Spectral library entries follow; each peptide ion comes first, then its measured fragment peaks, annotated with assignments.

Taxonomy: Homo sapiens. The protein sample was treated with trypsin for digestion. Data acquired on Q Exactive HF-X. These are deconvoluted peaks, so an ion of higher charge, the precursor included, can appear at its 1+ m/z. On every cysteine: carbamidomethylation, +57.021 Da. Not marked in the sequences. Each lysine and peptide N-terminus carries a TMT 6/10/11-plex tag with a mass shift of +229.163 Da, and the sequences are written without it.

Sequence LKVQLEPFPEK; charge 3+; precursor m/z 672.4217
101.071 10 Imm-Q
102.055 10 Imm-E
110.071 32
120.081 27 Imm-F
136.076 21
173.150 6
175.119 12
175.156 4
183.113 5
184.097 11
185.092 4
186.153 4
187.144 4
188.160 6
199.108 4
201.123 4
211.108 9
213.087 4
215.139 5
217.134 12
221.129 3
227.103 5
229.118 11
230.170 100 cleaved tag
245.128 5
247.129 7
248.181 12
288.203 6
315.259 12 a1
343.254 24 b1
345.197 7
347.714 3
376.276 62 y1
393.234 7
415.797 4
418.253 4
444.300 4
446.249 8
456.338 6
457.298 4
473.329 5
475.344 11
482.774 3
487.308 8 y2-H2O
489.360 4
505.318 7 y2
506.316 15
545.350 4
563.339 4
576.394 5
588.428 11
594.356 6
602.371 71 y3
611.383 8
635.375 4
644.380 4
662.327 7
692.381 9
700.512 12 b2
722.414 19
749.440 10 y4
771.515 4
771.585 8 a3
787.477 8
793.429 4
799.580 14 b3
821.425 22
832.496 4
846.492 24 y5
886.649 5
899.644 15 a4
914.644 13
927.639 65 b4
938.482 4
956.493 4
984.487 12
1001.634 4
1012.728 15 a5
1013.643 5
1020.560 7
1040.724 28 b5
1141.771 21 a6
1148.591 6
1169.767 46 b6
1227.769 4
1266.819 16 b7
1344.322 22
1413.887 5 b8
1459.870 5
1486.889 4
1672.930 6
1772.995 11
1860.129 16
1860.994 5
2016.253 14
2017.118 17
2099.212 12
2371.374 5
2457.468 4
2530.513 43
Assignment confidence: firm

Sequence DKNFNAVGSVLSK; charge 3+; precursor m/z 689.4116
102.055 2
110.071 11
120.081 3 Imm-F
136.076 6
156.123 2
157.133 3
158.092 2
159.113 2
173.150 3
175.119 8
175.156 3
176.160 3
186.153 2
188.160 3
201.123 2 int(LS)
208.108 2
226.119 4 int(VGS-H2O)
230.170 50 cleaved tag
232.140 2
244.129 2 int(VGS)
248.181 6
273.212 2
307.185 4
313.243 2
317.202 2 a1
330.270 2
345.197 9 b1
376.275 22 y1
430.286 2
463.308 42 y2
473.330 2
485.335 3
576.392 34 y3
650.351 3
663.389 2
674.459 2 a2
675.461 9 y4
680.372 2
702.455 3 b2
703.487 2
719.482 2
744.444 3
762.493 10 y5
787.410 4
788.503 9 a3
801.506 2 y6-H2O
816.498 12 b3
819.514 40 y6
892.452 3
918.584 10 y7
935.571 20 a4
963.566 15 b4
970.645 15
980.592 4
989.621 5 y8
993.529 4
998.639 9
1005.537 2
1032.590 3
1049.615 19 a5
1060.584 3 b5-NH3
1077.610 100 b5
1083.730 3
1091.593 3
1103.662 3 y9
1111.724 7
1120.652 41 a6
1148.647 81 b6
1194.762 4
1202.697 4
1219.720 14 a7
1247.716 26 b7
1287.716 4 b8-NH3
1299.780 2
1304.737 25 b8
1323.807 8
1363.774 13 a9
1373.757 20 b9-H2O
1391.769 27 b9
1436.889 2
1462.844 4 a10
1472.824 8 b10-H2O
1490.837 7 b10
1564.948 2
1603.920 3 b11
1690.923 3
1722.033 4 y12
1774.007 3
1820.007 2
1829.031 3
1837.055 3
1847.046 28
1893.077 10
1910.097 44
1917.132 3
2003.169 58
2018.127 2
2049.203 11
2052.148 2
2066.219 50 parent
Assignment confidence: firm